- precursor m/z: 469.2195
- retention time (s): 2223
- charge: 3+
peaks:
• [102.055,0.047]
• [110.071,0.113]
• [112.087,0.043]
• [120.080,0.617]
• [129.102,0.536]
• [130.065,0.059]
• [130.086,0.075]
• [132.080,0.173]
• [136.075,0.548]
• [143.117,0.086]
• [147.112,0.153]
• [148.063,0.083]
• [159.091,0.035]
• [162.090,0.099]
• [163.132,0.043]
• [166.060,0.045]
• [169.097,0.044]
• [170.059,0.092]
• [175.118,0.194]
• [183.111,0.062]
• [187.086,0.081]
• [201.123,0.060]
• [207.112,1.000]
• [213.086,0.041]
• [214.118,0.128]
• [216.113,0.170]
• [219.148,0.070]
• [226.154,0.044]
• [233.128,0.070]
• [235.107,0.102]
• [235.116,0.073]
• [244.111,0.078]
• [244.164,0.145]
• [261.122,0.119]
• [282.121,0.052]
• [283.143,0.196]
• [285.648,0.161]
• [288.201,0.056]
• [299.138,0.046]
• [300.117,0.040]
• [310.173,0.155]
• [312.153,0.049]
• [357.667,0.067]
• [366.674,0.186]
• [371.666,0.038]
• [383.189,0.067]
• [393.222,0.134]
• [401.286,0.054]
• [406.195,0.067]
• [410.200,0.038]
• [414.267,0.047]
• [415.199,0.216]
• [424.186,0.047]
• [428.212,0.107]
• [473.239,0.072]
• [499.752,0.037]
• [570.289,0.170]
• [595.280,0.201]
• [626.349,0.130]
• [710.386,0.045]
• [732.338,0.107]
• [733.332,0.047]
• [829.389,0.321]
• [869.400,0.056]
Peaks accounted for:
y1 +R: 175.118
y3 +FA: 393.222
y5 +SD: 595.280
y6 +H: 732.338
y6 2+: 366.674
y7 +P: 829.389
y7 2+: 415.199
b2 +SF: 235.107
y6-H2O 2+: 357.667
a2: 207.112
E immonium: 102.055
H immonium: 110.071
R-NH3 immonium: 112.087
F immonium: 120.080
Peptide call: SFVNEPHSDFAR
ID confidence: confident, 99%
Mods: none; Molecular formula: C62H88N18O20; Precursor mass error: -3.9 ppm; Explained intensity: 40%; Backbone bonds with an ion: 6 of 11; Observed mass: 1404.637 Da; Stretches of unproven order: S1-F2, V3-E5, S8-D9, F10-A11

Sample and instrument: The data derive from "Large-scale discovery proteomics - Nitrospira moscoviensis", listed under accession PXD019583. The sample under study is from Nitrospira moscoviensis. The proteins underwent trypsin digestion. Run on Q Exactive.